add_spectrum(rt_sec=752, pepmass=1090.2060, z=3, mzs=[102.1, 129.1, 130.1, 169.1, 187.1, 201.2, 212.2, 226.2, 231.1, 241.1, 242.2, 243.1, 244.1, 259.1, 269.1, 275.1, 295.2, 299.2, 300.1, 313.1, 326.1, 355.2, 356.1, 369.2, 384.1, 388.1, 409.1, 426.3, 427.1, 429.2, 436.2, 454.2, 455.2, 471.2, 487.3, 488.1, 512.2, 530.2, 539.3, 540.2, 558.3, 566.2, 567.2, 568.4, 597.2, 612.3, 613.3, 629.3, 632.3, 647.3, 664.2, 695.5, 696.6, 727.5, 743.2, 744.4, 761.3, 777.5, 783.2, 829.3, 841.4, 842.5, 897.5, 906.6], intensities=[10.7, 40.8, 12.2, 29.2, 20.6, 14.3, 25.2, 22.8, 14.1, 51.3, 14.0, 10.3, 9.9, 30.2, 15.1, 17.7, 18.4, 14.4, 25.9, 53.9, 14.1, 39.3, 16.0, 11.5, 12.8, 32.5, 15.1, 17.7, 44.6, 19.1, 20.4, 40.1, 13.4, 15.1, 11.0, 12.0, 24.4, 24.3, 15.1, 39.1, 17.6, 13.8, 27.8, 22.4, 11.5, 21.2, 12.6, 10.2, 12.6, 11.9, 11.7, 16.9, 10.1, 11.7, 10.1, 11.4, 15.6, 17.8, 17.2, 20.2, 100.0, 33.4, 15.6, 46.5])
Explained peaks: y2 (275.1); y4 (487.3); y6 (744.4); y7 (841.4); y16++ (906.6); b2 (259.1); b5 (558.3); b6 (629.3); b7 (743.2); y1-H2O (129.1); b2-H2O (241.1); b4-H2O (427.1); b5-H2O (540.2); a2 (231.1); b3 or y3 (388.1); y7 M+1 (842.5)
Candidates:
- EEEGLANGSAAEPAMPNTYGVEPLPQEVLKK: high
Mods: none | Elemental formula: C142H226N36O50S | Mass error: -0.2 ppm | Explained intensity: 37% | Bonds covered: 9 of 30 | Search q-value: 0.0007 | Order taken from the database: E3-L5, G8-M15, P16-L24, Q26-E27, V28-L29

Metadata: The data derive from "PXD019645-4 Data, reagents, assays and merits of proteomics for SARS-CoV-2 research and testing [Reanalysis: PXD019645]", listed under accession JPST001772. The peptides come from proteins digested with trypsin. Acquisition was done on Orbitrap Fusion Lumos. MS2 resolution: low (0.5 m/z tolerance).